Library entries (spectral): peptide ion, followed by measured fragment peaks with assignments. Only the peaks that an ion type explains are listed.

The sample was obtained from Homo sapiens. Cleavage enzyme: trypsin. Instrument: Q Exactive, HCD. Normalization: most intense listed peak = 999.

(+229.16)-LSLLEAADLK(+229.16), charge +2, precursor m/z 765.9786
201.123	17	int. SL
230.170	999	tag ion
243.134	15	int. LE
314.207	27	int. SLL
315.259	328	a1
343.254	459	b1
376.276	314	y1
402.292	84	a2
412.276	72	b2-H2O
430.286	485	b2
489.360	993	y2
515.376	200	a3
525.359	72	b3-H2O
543.371	492	b3
604.387	178	y3
628.459	66	a4
656.455	341	b4
675.423	190	y4
746.461	263	y5
756.974	67	p-H2O++
757.500	65	a5
785.497	471	b5
856.534	222	b6
857.485	40	y6-H2O
875.503	214	y6
927.572	112	b7
988.588	212	y7
1042.598	539	b8
1101.672	62	y8
1155.686	126	b9
1188.705	224	y9
Certainty: very high, 99%

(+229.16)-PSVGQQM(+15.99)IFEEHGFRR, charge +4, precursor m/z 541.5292
120.081	410	immonium F
158.092	217	y1-NH3
175.119	742	y1
186.087	209	int. GQ
230.170	999	tag ion
277.118	53	int. FE
328.175	52	y5-NH3++
331.217	62	y2
336.688	409	y5++
386.260	131	a2
396.245	223	b2-H2O
401.209	184	y6++
414.255	804	b2
456.726	62	y7-H2O++
465.730	125	y7++
485.328	290	a3
513.324	606	b3
518.282	124	y4-NH3
530.751	59	y8-NH3++
535.311	116	y4
539.264	373	y8++
570.345	466	b4
595.807	329	y9++
655.340	68	y5-NH3
670.409	149	a5
672.365	48	y5
698.402	139	b5
Certainty: very high, 99%

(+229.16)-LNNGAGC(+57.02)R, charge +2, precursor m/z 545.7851
133.043	191	immonium C(cam)
157.108	39	y1-H2O
158.092	192	y1-NH3
175.119	581	y1
230.170	999	tag ion
243.108	35	int. NGA
315.259	305	a1
318.122	180	y2-NH3
335.149	51	y2
343.254	239	b1
375.144	208	y3-NH3
429.302	64	a2
457.297	274	b2
520.229	95	y5
537.269	60	p-NH3++
571.340	222	b3
628.362	398	b4
671.404	301	a5
682.374	56	b5-NH3
699.394	355	b5
731.292	60	y7-NH3
748.315	416	y7
756.421	395	b6
Certainty: very high, 99%

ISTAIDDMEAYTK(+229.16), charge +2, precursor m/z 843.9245
136.076	54	immonium Y
145.097	59	int. TA-CO
157.134	188	int. AI-CO
173.092	216	int. TA
173.129	103	a2
183.113	183	b2-H2O
185.129	117	int. AI
201.123	227	b2
229.118	48	int. ID
230.170	839	tag ion
242.113	368	int. STA-H2O
260.124	178	int. STA
261.091	41	int. ME
268.164	36	int. TAI-H2O
284.160	859	b3-H2O
286.176	38	int. TAI
300.156	53	int. AID
302.171	56	b3
344.145	134	int. IDD
345.213	131	a4
355.198	393	b4-H2O
362.102	47	int. DDM
373.208	201	b4
376.117	35	int. DME
376.276	949	y1
415.183	55	int. AIDD
459.313	41	y2-H2O
477.324	999	y2
491.146	116	int. DDME
640.387	852	y3
693.416	36	y4-H2O
711.424	767	y4
822.458	52	y5-H2O
840.469	414	y5
971.504	296	y6
1086.535	240	y7
1183.540	45	y8-H2O
1201.560	483	y8
1314.643	188	y9
Certainty: very high, 99%

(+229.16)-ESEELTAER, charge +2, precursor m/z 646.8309
158.092	141	y1-NH3
173.092	39	int. TA
175.119	999	y1
201.087	57	int. AE
230.170	724	tag ion
287.135	112	y2-NH3
331.217	158	a1
358.173	60	y3-NH3
359.213	220	b1
375.198	47	y3
418.252	45	a2
446.245	152	b2
459.218	42	y4-NH3
476.245	64	y4
547.294	60	a3
575.290	217	b3
589.330	217	y5
637.823	48	p-H2O++
676.335	158	a4
704.330	678	b4
718.374	206	y6
789.416	107	a5
817.415	436	b5
847.408	45	y7
900.452	157	b6-H2O
918.460	203	b6
934.446	227	y8
971.489	47	b7-H2O
989.500	151	b7
Certainty: very high, 99%